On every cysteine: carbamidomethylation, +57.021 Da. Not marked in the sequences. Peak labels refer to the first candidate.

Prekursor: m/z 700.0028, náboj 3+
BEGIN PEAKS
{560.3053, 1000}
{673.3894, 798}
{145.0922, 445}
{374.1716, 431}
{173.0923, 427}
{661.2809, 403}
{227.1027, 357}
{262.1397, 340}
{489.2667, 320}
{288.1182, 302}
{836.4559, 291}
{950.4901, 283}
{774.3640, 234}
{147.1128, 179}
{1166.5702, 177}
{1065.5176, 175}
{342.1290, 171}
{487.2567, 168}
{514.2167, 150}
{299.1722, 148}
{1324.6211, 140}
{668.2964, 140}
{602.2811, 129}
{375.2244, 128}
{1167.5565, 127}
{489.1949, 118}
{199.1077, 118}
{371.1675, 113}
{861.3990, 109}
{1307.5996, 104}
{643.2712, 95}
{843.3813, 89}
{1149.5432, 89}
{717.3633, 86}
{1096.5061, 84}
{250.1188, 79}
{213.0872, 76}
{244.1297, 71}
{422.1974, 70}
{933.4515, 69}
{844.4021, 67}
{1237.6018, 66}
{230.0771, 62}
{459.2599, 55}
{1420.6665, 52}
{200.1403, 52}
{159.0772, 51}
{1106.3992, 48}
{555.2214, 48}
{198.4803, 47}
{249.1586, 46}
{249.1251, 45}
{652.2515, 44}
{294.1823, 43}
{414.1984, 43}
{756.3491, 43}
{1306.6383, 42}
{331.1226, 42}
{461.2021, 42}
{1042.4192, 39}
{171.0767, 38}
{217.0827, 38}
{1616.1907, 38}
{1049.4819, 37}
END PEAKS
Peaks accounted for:
147.1128: y1 +K
262.1397: y2 +D
375.2244: y3 +I
489.2667: y4 +N
560.3053: y5 +A
673.3894: y6 +I
836.4559: y7 +Y
950.4901: y8 +N
1065.5176: y9 +D
1166.5702: y10 +T
1237.6018: y11 +A
1324.6211: y12 +S
173.0923: b2 +TA
288.1182: b3 +D
514.2167: b5 +PE
661.2809: b6 +F
774.3640: b7 +L
861.3990: b8 +S
244.1297: y2-H2O
933.4515: y8-NH3
1149.5432: y10-NH3
1306.6383: y12-H2O
1307.5996: y12-NH3
643.2712: b6-H2O
756.3491: b7-H2O
843.3813: b8-H2O
159.0772: SA internal
199.1077: PE-CO internal
213.0872: DP internal
217.0827: TD internal
227.1027: PE internal
230.0771: DN internal
299.1722: IAN internal
331.1226: TDN internal
342.1290: DPE internal
374.1716: PEF internal
414.1984: ANID internal
487.2567: PEFL internal
489.1949: DPEF internal
Suggested sequence: TADPEFLSATDNYIANIDK
Certainty: secure, 99%
Monoisotopic mass: 2096.9902 Da; Bonds covered: 16 of 18; From protein: Beta-galactosidase (SMACR_01325, A0A8S8ZXG7); Location: 147-165; Protein's organism: Sordaria macrospora; Measured neutral mass: 2096.987 Da; Residues whose order the peaks leave open: T1-A2, P4-E5

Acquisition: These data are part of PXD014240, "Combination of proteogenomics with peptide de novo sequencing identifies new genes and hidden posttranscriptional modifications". In terms of species, the sample is from Sordaria macrospora. Recorded for this sample: strain: R19027 (wild type); genotype: wild type; genome: PRJNA391581; material: mycelium; time: 7 days; medium: BMM liquid medium; method: trypsin digestion, pH 8. The protein sample was treated with trypsin for digestion.